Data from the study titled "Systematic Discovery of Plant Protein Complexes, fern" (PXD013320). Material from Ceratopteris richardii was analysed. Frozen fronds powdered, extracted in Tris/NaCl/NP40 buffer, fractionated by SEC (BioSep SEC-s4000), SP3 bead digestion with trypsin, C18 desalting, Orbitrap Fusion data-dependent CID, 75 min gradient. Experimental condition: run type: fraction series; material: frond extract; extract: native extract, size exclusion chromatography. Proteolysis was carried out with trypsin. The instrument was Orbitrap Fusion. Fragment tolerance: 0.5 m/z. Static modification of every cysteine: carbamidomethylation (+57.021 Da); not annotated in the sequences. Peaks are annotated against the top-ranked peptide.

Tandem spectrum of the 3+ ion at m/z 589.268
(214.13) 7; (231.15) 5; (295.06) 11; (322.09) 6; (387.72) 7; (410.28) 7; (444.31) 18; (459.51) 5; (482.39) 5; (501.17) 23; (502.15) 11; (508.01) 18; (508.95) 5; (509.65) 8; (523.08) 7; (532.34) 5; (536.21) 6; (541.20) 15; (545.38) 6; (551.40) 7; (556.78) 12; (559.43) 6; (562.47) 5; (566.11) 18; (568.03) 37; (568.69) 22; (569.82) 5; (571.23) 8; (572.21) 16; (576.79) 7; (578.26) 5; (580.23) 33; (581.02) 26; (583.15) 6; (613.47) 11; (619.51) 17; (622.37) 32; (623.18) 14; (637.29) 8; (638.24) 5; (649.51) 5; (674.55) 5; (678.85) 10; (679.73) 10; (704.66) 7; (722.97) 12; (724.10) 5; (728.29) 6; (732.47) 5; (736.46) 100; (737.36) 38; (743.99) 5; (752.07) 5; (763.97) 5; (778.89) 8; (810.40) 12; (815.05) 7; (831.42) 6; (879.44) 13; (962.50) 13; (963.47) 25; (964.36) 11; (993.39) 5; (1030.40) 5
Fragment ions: 295.06 (b2), 322.09 (y2), 387.72 (y6(2+)), 410.28 (b3), 444.31 (y7(2+)), 523.08 (b4), 566.11 (y9(2+)), 580.23 (y4), 613.47 (y10-H2O(2+)), 622.37 (y10(2+)), 637.29 (y5), 678.85 (y11(2+)), 722.97 (b12(2+)), 736.46 (y12(2+)), 879.44 (b7)
Top candidate: FM(+15.99)DILQDLHGEEM(+15.99)R (prob. 0.99)
Modified residues: oxidation on M2 and oxidation on M13 | Elemental formula: C74H116N20O26S2 | Monoisotopic mass: 1764.7811 Da | Bonds covered: 9 of 13 | Neutral mass: 1764.782 Da | Stretches of unproven order: F1-M2, Q6-D7, M13-R14